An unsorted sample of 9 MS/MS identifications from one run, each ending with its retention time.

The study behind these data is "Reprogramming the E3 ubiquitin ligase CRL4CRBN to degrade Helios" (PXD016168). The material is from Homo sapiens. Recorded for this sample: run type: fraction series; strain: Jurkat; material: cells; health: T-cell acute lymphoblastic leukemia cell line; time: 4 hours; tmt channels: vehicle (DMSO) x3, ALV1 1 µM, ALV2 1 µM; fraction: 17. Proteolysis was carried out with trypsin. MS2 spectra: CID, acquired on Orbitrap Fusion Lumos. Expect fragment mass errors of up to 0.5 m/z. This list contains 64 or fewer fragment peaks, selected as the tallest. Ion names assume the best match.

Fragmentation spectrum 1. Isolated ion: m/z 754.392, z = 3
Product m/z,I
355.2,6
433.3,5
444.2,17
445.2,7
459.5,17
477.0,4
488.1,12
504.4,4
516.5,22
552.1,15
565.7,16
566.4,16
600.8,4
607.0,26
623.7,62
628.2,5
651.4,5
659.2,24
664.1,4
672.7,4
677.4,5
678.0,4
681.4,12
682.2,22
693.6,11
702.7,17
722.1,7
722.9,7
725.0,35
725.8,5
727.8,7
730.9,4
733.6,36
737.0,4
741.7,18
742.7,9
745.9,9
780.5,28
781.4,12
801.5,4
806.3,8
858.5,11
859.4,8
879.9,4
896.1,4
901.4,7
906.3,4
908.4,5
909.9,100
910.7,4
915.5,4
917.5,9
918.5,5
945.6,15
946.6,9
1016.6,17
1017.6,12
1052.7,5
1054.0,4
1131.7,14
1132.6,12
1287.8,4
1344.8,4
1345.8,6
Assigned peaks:
  444.2 y4
  801.5 y5
  858.5 y6
  945.6 y7
  1016.6 y8
  1131.7 y9
  1287.8 y11
  1344.8 y12
  741.7 y13++
  681.4 b4
  780.5 b5
  917.5 b6
  459.5 b6++
  488.1 b7++
  516.5 b8++
  565.7 b9++
  623.7 b10++
  659.2 b11++
  702.7 b12++
  730.9 b13++
  909.9 b14++
  725.0 b17+++
  693.6 b12-H2O++
  607.0 y10-H2O++ or b14+++
  781.4 b5 isotope
  918.5 b6 isotope
  946.6 y7 isotope
  1017.6 y8 isotope
  1132.6 y9 isotope
Ranking:
  (tmt)-NSSYVHGGVDASGK(tmt)PQEA: 0.99
Elution time: 29.4 minutes

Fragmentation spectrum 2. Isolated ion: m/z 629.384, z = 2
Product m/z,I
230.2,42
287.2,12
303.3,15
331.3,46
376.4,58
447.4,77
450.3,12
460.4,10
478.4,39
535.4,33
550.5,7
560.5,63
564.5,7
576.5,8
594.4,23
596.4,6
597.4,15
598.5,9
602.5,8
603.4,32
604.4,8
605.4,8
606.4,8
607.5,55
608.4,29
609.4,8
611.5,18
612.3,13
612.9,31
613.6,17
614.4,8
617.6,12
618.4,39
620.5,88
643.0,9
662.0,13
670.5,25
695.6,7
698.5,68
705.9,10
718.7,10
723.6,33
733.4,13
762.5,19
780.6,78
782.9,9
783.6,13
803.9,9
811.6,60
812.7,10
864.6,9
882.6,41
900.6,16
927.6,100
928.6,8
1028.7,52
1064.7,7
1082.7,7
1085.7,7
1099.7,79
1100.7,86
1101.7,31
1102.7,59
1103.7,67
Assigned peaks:
  376.4 y1
  447.4 y2
  560.5 y3
  723.6 y4
  780.6 y5
  927.6 y6
  331.3 b1
  478.4 b2
  535.4 b3
  698.5 b4
  811.6 b5
  882.6 b6
  460.4 b2-H2O
  864.6 b6-H2O
  303.3 a1
  450.3 a2
  670.5 a4
  783.6 a5
  620.5 prec-H2O++
  812.7 b5 isotope
  928.6 y6 isotope
Ranking:
  (tmt)-TFGYIAK(tmt): 0.99
Elution time: 88.8 minutes

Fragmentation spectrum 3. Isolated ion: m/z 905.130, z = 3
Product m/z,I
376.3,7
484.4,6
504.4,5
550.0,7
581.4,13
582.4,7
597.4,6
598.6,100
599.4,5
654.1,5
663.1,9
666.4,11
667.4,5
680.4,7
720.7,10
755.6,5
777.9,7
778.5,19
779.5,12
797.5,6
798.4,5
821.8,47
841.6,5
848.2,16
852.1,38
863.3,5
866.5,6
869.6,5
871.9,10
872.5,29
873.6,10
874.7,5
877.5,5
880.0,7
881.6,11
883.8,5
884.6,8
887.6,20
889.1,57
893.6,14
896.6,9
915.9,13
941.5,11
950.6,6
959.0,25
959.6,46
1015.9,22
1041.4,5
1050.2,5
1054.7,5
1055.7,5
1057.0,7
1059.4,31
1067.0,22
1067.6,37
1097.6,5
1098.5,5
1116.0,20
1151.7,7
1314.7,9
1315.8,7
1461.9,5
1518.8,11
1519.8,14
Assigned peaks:
  376.3 y1
  504.4 y3
  1098.5 y9
  550.0 y9++
  598.6 y10++
  663.1 y11++
  720.7 y12++
  777.9 y13++
  821.8 y14++
  871.9 y15++
  915.9 y16++
  959.0 y17++
  1015.9 y18++
  1059.4 y19++
  1116.0 y20++
  484.4 b5
  597.4 b6
  797.5 b8
  884.6 b9
  1518.8 b15
  896.6 y7-H2O
  1050.2 y19-H2O++
  666.4 b7-H2O
  1054.7 b11-H2O
  848.2 b17-H2O++
  667.4 b7-H2O isotope
Ranking:
  VAELALSLSSTSDDEPPSSVSHGAK(tmt): 0.99
Elution time: 87.4 minutes

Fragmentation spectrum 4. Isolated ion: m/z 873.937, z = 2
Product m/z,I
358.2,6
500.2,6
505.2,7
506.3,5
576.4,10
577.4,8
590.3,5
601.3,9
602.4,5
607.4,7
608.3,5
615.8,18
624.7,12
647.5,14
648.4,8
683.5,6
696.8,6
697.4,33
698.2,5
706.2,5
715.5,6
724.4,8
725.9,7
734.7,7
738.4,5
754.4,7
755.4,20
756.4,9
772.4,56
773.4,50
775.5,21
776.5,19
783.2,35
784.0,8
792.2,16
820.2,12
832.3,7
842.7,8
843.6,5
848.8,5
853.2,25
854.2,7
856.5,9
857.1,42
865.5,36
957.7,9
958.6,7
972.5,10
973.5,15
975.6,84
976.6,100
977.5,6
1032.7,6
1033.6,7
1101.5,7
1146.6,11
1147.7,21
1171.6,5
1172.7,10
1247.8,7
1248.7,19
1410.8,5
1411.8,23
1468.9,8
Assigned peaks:
  500.2 y4
  601.3 y5
  715.5 y6
  772.4 y7
  972.5 y9
  1171.6 y11
  358.2 b1
  505.2 b2
  576.4 b3
  647.5 b4
  775.5 b5
  975.6 b7
  1032.7 b8
  1146.6 b9
  1247.8 b10
  1410.8 b11
  697.4 y6-H2O
  754.4 y7-H2O
  755.4 y7-NH3
  957.7 b7-H2O
  698.2 y6-H2O isotope
  756.4 y7-NH3 isotope
Ranking:
  (tmt)-QFAAQTVGNTYGNF: 0.99
Elution time: 130.0 minutes

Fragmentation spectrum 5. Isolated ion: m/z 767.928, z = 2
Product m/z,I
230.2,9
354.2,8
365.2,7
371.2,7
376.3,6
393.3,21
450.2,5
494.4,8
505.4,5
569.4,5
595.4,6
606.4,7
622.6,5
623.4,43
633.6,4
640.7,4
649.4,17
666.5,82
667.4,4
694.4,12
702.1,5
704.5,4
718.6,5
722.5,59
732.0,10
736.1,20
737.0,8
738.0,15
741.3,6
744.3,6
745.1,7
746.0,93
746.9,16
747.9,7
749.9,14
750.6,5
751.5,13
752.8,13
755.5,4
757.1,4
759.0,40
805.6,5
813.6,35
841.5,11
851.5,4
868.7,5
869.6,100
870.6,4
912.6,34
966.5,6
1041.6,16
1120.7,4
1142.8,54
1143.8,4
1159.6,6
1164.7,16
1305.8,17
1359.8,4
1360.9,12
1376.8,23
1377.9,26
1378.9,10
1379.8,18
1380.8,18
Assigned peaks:
  371.2 y3
  569.4 y5
  666.5 y6
  813.6 y7
  912.6 y8
  1041.6 y9
  1142.8 y10
  393.3 b1
  494.4 b2
  623.4 b3
  722.5 b4
  869.6 b5
  966.5 b6
  1164.7 b8
  1360.9 b10
  354.2 y3-NH3
  649.4 y6-NH3
  704.5 b4-H2O
  851.5 b5-H2O
  365.2 a1
  595.4 a3
  694.4 a4
  841.5 a5
  759.0 prec-H2O++
  667.4 y6 isotope
  870.6 b5 isotope
  1143.8 y10 isotope
Ranking:
  (tmt)-YTEVFPPTPVR: 0.99
Elution time: 109.5 minutes

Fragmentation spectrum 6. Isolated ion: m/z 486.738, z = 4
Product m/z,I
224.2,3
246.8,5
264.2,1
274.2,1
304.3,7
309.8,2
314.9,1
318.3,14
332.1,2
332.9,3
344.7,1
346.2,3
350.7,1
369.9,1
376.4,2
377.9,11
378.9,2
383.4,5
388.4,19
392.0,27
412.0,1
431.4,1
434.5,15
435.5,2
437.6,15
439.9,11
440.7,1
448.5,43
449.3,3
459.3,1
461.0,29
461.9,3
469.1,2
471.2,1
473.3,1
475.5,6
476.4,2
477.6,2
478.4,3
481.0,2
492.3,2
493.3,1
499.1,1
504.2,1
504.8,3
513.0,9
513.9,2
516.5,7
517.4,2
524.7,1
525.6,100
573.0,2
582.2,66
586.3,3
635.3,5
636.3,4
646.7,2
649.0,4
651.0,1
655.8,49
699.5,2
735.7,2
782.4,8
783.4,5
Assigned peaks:
  376.4 y1
  461.0 y5++
  525.6 y6++
  582.2 y7++
  388.4 y7+++
  655.8 y8++
  437.6 y8+++
  475.5 b4
  635.3 b5
  318.3 b5++
  782.4 b6
  392.0 b6++
  448.5 b7++
  513.0 b8++
  476.4 b4 isotope
  783.4 b6 isotope
Ranking:
  NRGFC(cam)FLEYEDHK(tmt): 0.99
Elution time: 64.6 minutes

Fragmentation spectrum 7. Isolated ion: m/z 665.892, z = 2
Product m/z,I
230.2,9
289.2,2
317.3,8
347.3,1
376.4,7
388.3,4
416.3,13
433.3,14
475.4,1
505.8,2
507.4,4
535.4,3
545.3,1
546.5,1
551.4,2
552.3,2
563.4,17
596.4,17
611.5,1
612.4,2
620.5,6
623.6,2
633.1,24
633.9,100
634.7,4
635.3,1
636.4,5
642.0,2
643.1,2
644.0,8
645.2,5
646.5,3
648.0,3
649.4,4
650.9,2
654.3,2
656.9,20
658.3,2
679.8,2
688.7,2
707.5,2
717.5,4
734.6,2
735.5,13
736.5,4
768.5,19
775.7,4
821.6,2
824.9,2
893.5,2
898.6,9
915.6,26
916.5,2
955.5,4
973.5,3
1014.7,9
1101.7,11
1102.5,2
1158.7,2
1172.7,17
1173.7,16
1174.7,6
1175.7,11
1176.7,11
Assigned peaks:
  376.4 y1
  433.3 y2
  596.4 y3
  768.5 y5
  915.6 y6
  1014.7 y7
  317.3 b1
  416.3 b2
  563.4 b3
  735.5 b5
  898.6 b6
  955.5 b7
  649.4 y4-H2O
  646.5 b4-H2O
  717.5 b5-H2O
  289.2 a1
  388.3 a2
  535.4 a3
  636.4 a4
  707.5 a5
  656.9 prec-H2O++
  736.5 b5 isotope
  916.5 y6 isotope
Ranking:
  (tmt)-SVFTAYGK(tmt): 0.99
Elution time: 81.5 minutes

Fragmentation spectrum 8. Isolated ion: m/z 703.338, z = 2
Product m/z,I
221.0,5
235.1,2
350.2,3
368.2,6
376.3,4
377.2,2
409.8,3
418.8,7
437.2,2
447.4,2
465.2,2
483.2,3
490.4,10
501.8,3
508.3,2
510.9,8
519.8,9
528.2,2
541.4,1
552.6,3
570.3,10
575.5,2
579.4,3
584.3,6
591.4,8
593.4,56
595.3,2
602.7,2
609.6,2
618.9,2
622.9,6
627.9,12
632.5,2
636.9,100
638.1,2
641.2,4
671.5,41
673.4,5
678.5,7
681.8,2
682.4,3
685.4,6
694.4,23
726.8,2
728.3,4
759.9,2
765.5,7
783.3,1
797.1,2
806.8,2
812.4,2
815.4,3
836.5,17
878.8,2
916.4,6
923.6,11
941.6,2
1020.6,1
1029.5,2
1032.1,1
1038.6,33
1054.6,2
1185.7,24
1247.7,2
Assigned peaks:
  221.0 y2
  368.2 y3
  483.2 y4
  570.3 y5
  641.2 y6
  728.3 y7
  815.4 y8
  916.4 y9
  490.4 b2
  591.4 b3
  678.5 b4
  765.5 b5
  836.5 b6
  923.6 b7
  1038.6 b8
  1185.7 b9
  350.2 y3-H2O
  694.4 prec-H2O++
Ranking:
  (tmt)-FITSSASDFSD: 0.99
Elution time: 119.3 minutes

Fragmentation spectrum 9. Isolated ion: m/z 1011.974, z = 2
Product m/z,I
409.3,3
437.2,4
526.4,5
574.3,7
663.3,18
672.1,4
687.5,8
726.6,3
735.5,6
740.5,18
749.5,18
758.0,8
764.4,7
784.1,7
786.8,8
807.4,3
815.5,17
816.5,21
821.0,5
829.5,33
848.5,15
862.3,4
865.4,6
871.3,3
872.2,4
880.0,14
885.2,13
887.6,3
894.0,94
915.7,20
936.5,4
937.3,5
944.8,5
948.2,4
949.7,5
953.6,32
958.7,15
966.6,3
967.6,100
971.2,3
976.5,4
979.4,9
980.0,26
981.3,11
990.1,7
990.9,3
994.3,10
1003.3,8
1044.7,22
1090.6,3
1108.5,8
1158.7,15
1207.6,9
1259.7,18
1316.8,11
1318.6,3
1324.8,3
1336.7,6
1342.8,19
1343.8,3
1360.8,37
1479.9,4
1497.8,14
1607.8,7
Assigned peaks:
  526.4 y4
  663.3 y5
  764.4 y6
  865.4 y7
  979.4 y8
  1108.5 y9
  1207.6 y10
  1336.7 y11
  1607.8 y14
  574.3 b3
  687.5 b4
  816.5 b5
  915.7 b6
  1044.7 b7
  1158.7 b8
  1259.7 b9
  1360.8 b10
  1497.8 b11
  749.5 b11++
  829.5 b12++
  894.0 b13++
  967.6 b14++
  1090.6 y9-H2O
  1318.6 y11-H2O
  1342.8 b10-H2O
  1479.9 b11-H2O
  887.6 a6
  1003.3 prec-H2O++
Ranking:
  (tmt)-WGTIEVENTTHC(cam)EFA: 0.99
Elution time: 131.8 minutes